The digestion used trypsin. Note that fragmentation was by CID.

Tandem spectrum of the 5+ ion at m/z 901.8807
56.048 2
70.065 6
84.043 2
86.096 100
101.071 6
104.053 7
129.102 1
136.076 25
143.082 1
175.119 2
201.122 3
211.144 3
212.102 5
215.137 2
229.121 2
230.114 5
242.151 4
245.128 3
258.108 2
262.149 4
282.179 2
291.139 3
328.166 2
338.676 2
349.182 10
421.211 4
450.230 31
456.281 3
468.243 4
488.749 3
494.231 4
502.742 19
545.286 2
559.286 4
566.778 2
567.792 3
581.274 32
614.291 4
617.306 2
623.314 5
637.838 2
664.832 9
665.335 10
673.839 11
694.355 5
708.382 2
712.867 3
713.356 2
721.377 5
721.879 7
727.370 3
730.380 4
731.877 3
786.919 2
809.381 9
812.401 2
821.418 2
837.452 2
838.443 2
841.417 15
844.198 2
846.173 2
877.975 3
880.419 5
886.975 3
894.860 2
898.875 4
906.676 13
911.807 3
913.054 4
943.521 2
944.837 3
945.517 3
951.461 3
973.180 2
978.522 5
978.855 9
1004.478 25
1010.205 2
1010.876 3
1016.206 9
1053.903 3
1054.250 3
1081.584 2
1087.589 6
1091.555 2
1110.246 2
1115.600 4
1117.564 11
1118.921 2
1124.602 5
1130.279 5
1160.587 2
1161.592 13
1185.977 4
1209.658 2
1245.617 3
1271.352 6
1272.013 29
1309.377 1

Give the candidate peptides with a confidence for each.
IRNDDLNYIQTLLTVSLTLHLLQADEHTLPIAADLMTSSR
Match confidence: 0.99

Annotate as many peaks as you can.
[(86.096, "immonium L/I"), (581.274, "y5"), (450.230, "y4"), (136.076, "immonium Y"), (1004.478, "b8"), (502.742, "b8^2"), (841.417, "b7"), (1161.592, "y11"), (673.839, "b11^2"), (1117.564, "b9"), (349.182, "y3"), (665.335, "b11-17^2"), (978.855, "y27^3 iso1"), (664.832, "b11-18^2"), (1016.206, "y28^3"), (809.381, "y7"), (104.053, "immonium M"), (721.879, "b12-17^2"), (101.071, "immonium Q"), (70.065, "immonium P"), (1271.352, "b34^3"), (1087.589, "y30^3"), (212.102, "internal QT-18"), (721.377, "b12-18^2"), (1130.279, "y31^3"), (623.314, "b10^2"), (978.522, "y27^3"), (230.114, "internal QT"), (694.355, "y6"), (880.419, "y8"), (559.286, "b9^2"), (242.151, "internal IQ"), (468.243, "internal PIAAD"), (421.211, "b7^2"), (730.380, "b12^2"), (494.231, "b8-17^2"), (262.149, "y2"), (1115.600, "b29^3"), (614.291, "b5"), (944.837, "y26^3"), (201.122, "internal TV"), (951.461, "y9"), (291.139, "y5^2"), (877.975, "b15-18^2"), (886.975, "b15^2"), (911.807, "y25^3"), (1053.903, "y29^3"), (727.370, "b6"), (245.128, "y2-17"), (1245.617, "b10"), (211.144, "internal LP"), (456.281, "internal IQTL"), (215.137, "internal TL"), (786.919, "b13^2"), (821.418, "y15^2"), (837.452, "b14^2"), (812.401, "y15-18^2"), (258.108, "internal AAD"), (175.119, "y1"), (1091.555, "y20^2"), (282.179, "internal PIA"), (84.043, "immonium E-18"), (338.676, "y6-18^2"), (637.838, "y12^2"), (143.082, "internal AA")]